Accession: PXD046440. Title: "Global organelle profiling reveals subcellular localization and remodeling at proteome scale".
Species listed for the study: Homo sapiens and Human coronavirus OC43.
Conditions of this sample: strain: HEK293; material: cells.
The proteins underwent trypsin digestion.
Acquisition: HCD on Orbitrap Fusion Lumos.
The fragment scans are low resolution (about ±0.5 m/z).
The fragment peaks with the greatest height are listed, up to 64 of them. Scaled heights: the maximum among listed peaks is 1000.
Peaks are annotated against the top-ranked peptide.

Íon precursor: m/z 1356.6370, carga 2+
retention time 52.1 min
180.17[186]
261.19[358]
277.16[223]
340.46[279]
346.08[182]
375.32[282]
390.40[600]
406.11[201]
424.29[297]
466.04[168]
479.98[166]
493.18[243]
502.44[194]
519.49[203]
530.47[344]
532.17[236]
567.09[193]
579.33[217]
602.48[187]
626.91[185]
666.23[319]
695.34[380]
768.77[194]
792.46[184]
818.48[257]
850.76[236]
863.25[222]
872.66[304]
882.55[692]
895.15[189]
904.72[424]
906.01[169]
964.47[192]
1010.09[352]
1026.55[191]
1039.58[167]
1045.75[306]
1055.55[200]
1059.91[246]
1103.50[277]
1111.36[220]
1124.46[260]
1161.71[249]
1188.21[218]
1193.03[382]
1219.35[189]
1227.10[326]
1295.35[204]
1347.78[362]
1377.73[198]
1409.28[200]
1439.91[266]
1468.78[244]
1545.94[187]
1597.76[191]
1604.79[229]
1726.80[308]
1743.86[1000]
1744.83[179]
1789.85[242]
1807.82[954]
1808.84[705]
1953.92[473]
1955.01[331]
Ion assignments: 1807.82 = y(16) | 1808.84 = y(16) iso1 | 882.55 = y(8) | 390.40 = b(3) | 904.72 = y(16)²⁺ | 695.34 = b(6) | 1347.78 = precursor-H2O²⁺ | 261.19 = b(2) | 666.23 = y(6) | 375.32 = y(3) | 1124.46 = y(10) | 1468.78 = y(13) | 1789.85 = y(16)-H2O | 579.33 = y(5) | 1597.76 = y(14) | 792.46 = b(7)
Putative peptide: IM(ox)EFSAPLPLENETEISESGM(ox)TVR
Probability: 99%
Intensity explained: 35% | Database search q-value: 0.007 | Source protein: Centrosomal protein of 170 kDa (CEP170, Q5SW79) | Species: Homo sapiens